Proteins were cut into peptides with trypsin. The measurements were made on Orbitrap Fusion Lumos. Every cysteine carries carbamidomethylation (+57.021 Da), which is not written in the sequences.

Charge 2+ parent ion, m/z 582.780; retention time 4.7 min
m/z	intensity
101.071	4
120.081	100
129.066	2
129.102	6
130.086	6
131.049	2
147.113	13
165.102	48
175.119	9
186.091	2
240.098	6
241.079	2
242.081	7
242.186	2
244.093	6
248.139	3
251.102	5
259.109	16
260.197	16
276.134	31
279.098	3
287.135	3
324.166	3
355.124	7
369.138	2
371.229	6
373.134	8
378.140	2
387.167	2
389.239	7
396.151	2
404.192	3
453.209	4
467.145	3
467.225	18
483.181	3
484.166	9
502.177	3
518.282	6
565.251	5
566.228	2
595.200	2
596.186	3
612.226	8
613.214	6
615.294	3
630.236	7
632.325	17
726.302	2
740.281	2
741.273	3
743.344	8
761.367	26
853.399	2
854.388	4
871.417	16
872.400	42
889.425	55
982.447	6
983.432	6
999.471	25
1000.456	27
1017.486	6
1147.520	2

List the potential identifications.
FQQENEELK
ID confidence: almost certain

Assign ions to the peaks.
m/z 147.113: y1
m/z 260.197: y2
m/z 389.239: y3
m/z 518.282: y4
m/z 632.325: y5
m/z 761.367: y6
m/z 889.425: y7
m/z 1017.486: y8
m/z 276.134: b2
m/z 404.192: b3
m/z 129.102: y1-H2O
m/z 130.086: y1-NH3
m/z 242.186: y2-H2O
m/z 371.229: y3-H2O
m/z 615.294: y5-NH3
m/z 871.417: y7-H2O
m/z 872.400: y7-NH3
m/z 999.471: y8-H2O
m/z 259.109: b2-NH3
m/z 387.167: b3-NH3
m/z 248.139: a2
m/z 244.093: int. EN
m/z 355.124: int. ENE-H2O
m/z 373.134: int. ENE
m/z 502.177: int. ENEE
m/z 101.071: imm(Q)
m/z 120.081: imm(F)